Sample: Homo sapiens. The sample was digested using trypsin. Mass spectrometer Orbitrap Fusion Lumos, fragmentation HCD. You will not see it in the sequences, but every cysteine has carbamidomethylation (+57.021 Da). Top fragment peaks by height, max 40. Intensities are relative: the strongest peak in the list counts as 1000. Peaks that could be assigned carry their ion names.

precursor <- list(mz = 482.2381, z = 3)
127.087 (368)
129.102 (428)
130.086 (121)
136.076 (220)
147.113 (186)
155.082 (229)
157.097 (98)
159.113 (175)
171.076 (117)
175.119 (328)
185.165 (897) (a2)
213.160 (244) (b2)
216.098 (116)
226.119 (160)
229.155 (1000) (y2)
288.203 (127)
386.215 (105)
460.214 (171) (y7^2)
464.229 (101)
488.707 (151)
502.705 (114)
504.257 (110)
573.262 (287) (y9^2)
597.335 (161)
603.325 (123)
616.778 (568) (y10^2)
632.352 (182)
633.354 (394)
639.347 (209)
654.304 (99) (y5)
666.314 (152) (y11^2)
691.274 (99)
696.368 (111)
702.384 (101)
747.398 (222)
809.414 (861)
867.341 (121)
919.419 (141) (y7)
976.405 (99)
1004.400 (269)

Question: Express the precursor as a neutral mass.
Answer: From (m/z − 1.00728) × 3 we get 1443.692 Da.

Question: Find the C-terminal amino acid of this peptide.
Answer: Leucine or isoleucine (L/I)

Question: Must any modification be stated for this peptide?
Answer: No, none to report.

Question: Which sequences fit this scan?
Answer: LVSPEHQCQHPL, probability 99%

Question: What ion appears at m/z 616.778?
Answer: The ion y10^2 accounts for m/z 616.778: the last 10 residues (SPEHQCQHPL), charge 2+.

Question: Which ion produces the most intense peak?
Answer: Assignment for m/z 229.155: y2, i.e. the last 2 residues (PL), charge 1+.

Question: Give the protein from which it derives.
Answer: Latent-transforming growth factor beta-binding protein 3 (LTBP3, Q9NS15), residues 408 to 419.

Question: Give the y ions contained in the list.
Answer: y2, y5, y7, y9, y10 and y11.